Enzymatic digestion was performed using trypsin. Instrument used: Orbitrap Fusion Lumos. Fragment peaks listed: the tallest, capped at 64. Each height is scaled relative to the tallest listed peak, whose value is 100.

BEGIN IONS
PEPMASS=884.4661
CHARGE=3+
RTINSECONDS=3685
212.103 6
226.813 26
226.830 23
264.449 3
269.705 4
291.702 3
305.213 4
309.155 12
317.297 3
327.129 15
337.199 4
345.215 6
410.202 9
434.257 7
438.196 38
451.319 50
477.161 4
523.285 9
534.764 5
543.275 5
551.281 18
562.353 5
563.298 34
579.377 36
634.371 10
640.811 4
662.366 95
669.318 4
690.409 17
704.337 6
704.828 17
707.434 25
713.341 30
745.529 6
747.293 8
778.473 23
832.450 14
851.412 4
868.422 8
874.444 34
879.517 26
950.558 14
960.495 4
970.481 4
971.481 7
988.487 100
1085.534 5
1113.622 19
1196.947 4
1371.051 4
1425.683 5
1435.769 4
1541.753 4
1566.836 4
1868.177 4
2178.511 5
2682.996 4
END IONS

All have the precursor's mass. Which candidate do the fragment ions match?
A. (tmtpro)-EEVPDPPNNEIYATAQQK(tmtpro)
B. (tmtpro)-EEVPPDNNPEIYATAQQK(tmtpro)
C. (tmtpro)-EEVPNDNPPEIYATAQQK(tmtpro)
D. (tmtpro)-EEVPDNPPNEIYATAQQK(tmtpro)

Candidate D: (tmtpro)-EEVPDNPPNEIYATAQQK(tmtpro). The b and y ions that match come to 12 for A, 13 for B, 13 for C and 16 for D.

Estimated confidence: secure, 99%
Annotation: 988.49 b6, 662.37 b3, 451.32 y1, 438.20 internal PPNE, 579.38 y2, 563.30 b2, 874.44 b5, 879.52 y5, 707.43 y3, 778.47 y4, 1113.62 y7, 551.28 internal PPNEI, 690.41 y3-17, 327.13 internal PDN, 950.56 y6, 832.45 y12^2, 309.16 internal NPP, 634.37 a3, 434.26 b1, 212.10 internal NP, 1085.53 b7, 562.35 y2-17, 1425.68 b10, 1566.84 y11, 960.50 a6, 970.48 b6-18, 305.21 intact tag